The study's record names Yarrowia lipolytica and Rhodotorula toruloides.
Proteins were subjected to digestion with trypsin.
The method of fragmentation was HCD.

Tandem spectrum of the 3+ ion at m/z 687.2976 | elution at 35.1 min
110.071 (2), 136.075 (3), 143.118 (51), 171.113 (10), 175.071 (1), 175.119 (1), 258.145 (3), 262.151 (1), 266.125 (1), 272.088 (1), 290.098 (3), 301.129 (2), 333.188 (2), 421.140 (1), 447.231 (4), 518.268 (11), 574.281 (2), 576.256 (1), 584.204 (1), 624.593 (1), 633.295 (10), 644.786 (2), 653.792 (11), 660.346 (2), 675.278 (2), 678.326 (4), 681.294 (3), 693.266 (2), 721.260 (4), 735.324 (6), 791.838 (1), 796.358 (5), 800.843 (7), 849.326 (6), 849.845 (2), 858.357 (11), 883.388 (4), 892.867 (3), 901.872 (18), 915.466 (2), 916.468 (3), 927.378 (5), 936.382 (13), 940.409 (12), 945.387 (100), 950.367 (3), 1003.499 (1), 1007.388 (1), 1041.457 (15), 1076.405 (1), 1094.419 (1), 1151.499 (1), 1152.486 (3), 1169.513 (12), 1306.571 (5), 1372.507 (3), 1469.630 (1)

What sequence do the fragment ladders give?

The 3+ precursor ion, m/z 687.2976, has neutral mass 2058.871 Da.

y series from the C-terminal end, starting value H2O + H+ (19.018):
y1 175.119: +156.101 = R
y2 262.151: +87.032 = S
y3 333.188: +71.037 = A
y4 447.231: +114.043 = N
y5 518.268: +71.037 = A
y6 633.295: +115.027 = D
y7 796.358: +163.063 = Y
y8 883.388: +87.030 = S
y9 940.409: +57.021 = G
y10 1041.457: +101.048 = T
y11 1169.513: +128.056 = Q
y12 1306.571: +137.058 = H
y13 1469.630: +163.059 = Y
The gap from the last y ion to the whole peptide (MH+) is 590.25, which corresponds to a gap (residues unknown)

b series, N-terminal residue first, counted from a proton (1.007):
b2 171.113: +170.106 = a gap that could be A + V, or G + L/I
b3 258.145: +87.032 = S

The complement of y 1469.630 lies 333.11 from b 258.145: a gap that could be M(+15.99) + W

Result: {170.106}S{333.11}YHQTGSYDANASR, incomplete where a mass is shown.

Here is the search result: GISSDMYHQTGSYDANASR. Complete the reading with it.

Gap 170.106 -> GI (170.106)
Gap 333.11 -> SDM (333.099)
The peptide's calculated mass is 2058.870 Da.

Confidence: very high, 99%
Assignments:
m/z 110.07: immonium H
m/z 136.08: immonium Y
m/z 143.12: a2
m/z 171.11: b2
m/z 175.07: internal SS
m/z 175.12: y1
m/z 258.15: b3
m/z 262.15: y2
m/z 266.13: internal HQ
m/z 272.09: internal SSD-H2O
m/z 290.10: internal SSD
m/z 301.13: internal YH
m/z 333.19: y3
m/z 421.14: internal SSDM
m/z 447.23: y4
m/z 518.27: y5
m/z 576.26: y11-H2O++
m/z 633.30: y6
m/z 644.79: y12-H2O++
m/z 653.79: y12++
m/z 681.29: prec-H2O+++
m/z 735.32: y13++
m/z 791.84: y14-H2O++
m/z 796.36: y7
m/z 800.84: y14++
m/z 849.85: y15-NH3++
m/z 858.36: y15++
m/z 883.39: y8
m/z 892.87: y16-H2O++
m/z 901.87: y16++
m/z 936.38: y17-H2O++
m/z 940.41: y9
m/z 945.39: y17++
m/z 1041.46: y10
m/z 1151.50: y11-H2O
m/z 1152.49: y11-NH3
m/z 1169.51: y11
m/z 1306.57: y12
m/z 1469.63: y13